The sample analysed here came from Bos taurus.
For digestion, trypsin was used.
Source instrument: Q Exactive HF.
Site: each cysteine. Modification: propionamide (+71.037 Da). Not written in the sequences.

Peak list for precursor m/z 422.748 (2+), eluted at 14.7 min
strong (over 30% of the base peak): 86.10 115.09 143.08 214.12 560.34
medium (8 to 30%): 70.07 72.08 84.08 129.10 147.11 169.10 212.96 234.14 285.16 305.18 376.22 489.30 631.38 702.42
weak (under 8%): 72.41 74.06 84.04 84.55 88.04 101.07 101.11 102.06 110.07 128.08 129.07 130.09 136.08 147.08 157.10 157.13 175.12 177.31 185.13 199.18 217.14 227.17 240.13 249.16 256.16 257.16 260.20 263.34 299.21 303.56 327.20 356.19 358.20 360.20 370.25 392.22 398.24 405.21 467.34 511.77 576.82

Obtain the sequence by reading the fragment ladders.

The precursor's neutral mass is 843.481 Da, given m/z 422.748 and charge 2+.

y series from the C-terminal end, starting value H2O + H+ (19.018):
y1 147.11: +128.09 = K
y2 234.14: +87.03 = S
y3 305.18: +71.04 = A
y4 376.22: +71.04 = A
y5 489.30: +113.08 = L/I
y6 560.34: +71.04 = A
y7 631.38: +71.04 = A
y8 702.42: +71.04 = A
Remaining mass between the last y ion and MH+: 142.07 = a gap consistent with A + A

b ions read from the N-terminal end; the starting point is a proton (1.007):
b2 143.08: +142.07 = a gap consistent with A + A
b3 214.12: +71.04 = A
b4 285.16: +71.04 = A
b5 356.19: +71.03 = A

These steps get as far as [142.07]AAALAASK, leaving the gaps open. I and L are not distinguished.

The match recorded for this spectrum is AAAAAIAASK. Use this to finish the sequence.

142.07 Da is AA, whose residues add up to 142.074.
Total: 843.481 Da calculated, 843.481 Da from the precursor.

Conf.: near certain, 99%
Explained peaks: Imm-K-NH3 84.08 | Imm-L/I 86.10 | Imm-K 101.11 | a2 115.09 | y1-H2O 129.10 | y1-NH3 130.09 | b2 143.08 | y1 147.11 | internal-AI-CO 157.13 | internal-AI 185.13 | b3 214.12 | y2 234.14 | internal-AAI 256.16 | a4 257.16 | b4 285.16 | y3 305.18 | internal-AAAI 327.20 | b5 356.19 | y4-H2O 358.20 | y4 376.22 | y5 489.30 | y6 560.34 | y7 631.38 | y8 702.42